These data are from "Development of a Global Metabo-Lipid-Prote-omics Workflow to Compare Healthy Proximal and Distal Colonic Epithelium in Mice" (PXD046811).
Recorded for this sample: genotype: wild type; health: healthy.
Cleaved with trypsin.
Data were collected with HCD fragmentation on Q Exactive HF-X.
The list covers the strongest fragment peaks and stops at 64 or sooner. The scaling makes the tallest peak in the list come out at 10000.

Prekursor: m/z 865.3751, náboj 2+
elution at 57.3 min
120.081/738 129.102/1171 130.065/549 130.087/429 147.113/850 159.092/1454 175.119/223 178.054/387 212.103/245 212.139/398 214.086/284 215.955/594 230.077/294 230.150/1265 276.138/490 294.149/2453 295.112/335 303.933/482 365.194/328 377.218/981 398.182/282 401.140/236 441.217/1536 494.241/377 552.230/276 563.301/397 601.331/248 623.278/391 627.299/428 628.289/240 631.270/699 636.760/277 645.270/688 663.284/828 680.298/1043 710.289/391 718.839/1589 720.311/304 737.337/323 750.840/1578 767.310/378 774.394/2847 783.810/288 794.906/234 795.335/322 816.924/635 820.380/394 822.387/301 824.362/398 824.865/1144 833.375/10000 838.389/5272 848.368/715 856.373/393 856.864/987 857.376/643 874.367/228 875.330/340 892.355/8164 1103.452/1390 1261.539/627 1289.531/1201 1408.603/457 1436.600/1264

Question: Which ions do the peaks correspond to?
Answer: 120.08 immonium F, 129.10 y1-H2O, 130.09 y1-NH3, 147.11 y1, 159.09 immonium W, 212.10 int(PN), 230.08 b2, 230.15 y2-CH4SO, 276.14 y2-H2O, 294.15 y2, 295.11 int(FM[+15.9949]), 377.22 y3-CH4SO, 398.18 int(PNW), 401.14 b4, 441.22 y3, 552.23 b10(2+), 563.30 y4-CH4SO, 627.30 y4, 636.76 b11-NH3(2+), 645.27 b11(2+), 710.29 b12-NH3(2+), 718.84 y12-CH4SO(2+), 720.31 b6, 750.84 y12(2+), 774.39 y6-CH4SO, 783.81 b13-NH3(2+), 833.38 parent-CH4SO(2+), 838.39 y6, 856.37 parent-H2O(2+), 856.86 parent-NH3(2+), 875.33 b8-NH3, 892.36 b8, 1103.45 b10, 1261.54 a11, 1289.53 b11, 1408.60 a12, 1436.60 b12

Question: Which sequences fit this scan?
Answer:
  NDGNYRGDPNWFM[+15.9949]K | 99%

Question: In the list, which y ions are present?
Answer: y1, y2, y3, y4, y6 and y12.